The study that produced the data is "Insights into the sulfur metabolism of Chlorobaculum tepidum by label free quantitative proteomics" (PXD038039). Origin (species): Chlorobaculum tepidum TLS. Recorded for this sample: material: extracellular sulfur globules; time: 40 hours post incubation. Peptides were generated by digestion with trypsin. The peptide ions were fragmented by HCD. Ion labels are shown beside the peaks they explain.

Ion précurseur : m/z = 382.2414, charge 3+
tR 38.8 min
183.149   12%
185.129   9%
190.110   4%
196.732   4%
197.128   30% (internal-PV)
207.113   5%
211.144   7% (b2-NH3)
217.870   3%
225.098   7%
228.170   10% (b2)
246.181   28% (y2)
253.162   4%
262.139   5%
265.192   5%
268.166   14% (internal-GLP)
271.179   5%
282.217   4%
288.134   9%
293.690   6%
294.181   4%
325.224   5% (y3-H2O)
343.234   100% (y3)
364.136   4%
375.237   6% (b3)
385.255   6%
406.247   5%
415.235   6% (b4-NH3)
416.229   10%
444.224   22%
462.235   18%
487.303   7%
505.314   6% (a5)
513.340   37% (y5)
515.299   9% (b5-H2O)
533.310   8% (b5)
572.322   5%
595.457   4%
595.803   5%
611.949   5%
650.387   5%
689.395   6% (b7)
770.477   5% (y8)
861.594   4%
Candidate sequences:
#1 VKFGTVGLPVK, 0.99
Modifications: none
Chemical formula: C55H93N13O13
Calculated monoisotopic mass: 1143.7016 Da
Protein: Long-chain-fatty-acid--CoA ligase, putative (CT1156, Q8KD98)
Location: 435-445
Protein's organism: Chlorobaculum tepidum
Neutral mass: 1143.702 Da
Residues whose order the peaks leave open: V1-K2, G4-T5, V10-K11